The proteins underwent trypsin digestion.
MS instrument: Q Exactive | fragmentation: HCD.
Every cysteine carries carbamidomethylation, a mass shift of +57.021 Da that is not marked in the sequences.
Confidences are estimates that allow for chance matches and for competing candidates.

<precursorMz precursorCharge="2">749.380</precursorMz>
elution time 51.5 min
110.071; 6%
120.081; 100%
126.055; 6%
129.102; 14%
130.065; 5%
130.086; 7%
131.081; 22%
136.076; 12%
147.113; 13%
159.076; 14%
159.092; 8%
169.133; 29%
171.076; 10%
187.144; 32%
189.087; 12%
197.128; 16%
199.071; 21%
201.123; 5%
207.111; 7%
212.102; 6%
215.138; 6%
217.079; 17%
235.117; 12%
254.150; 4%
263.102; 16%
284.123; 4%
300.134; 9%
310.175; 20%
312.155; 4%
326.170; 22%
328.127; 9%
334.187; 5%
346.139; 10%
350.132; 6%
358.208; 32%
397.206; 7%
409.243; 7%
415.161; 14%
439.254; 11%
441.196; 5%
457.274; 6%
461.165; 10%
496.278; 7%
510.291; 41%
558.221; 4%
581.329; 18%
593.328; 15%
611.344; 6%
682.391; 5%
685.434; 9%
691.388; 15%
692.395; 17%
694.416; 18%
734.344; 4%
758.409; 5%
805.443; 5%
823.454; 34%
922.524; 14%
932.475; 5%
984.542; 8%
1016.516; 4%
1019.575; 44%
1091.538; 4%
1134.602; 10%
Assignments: 120.081 immonium F | 129.102 y1-H2O | 130.086 y1-NH3 | 136.076 immonium Y | 147.113 y1 | 169.133 internal-PV-CO | 189.087 a2 | 197.128 internal-PV | 199.071 b2-H2O | 201.123 internal-TV | 217.079 b2 | 263.102 internal-FD | 310.175 y2 | 312.155 internal-DPV | 326.170 internal-PVE | 346.139 b3-H2O | 350.132 internal-SFD | 409.243 y3 | 439.254 internal-PVEI | 441.196 internal-DPVE | 461.165 b4-H2O | 510.291 y4 | 558.221 b5-H2O | 581.329 y5 | 694.416 y6 | 805.443 y7-H2O | 823.454 y7 | 922.524 y8 | 1019.575 y9 | 1134.602 y10
Putative peptide: ESFDPVEIATVYK
Reliability: 99%
Modifications: none
Cleavages seen: 11 of 12
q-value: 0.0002
Neutral mass: 1496.745 Da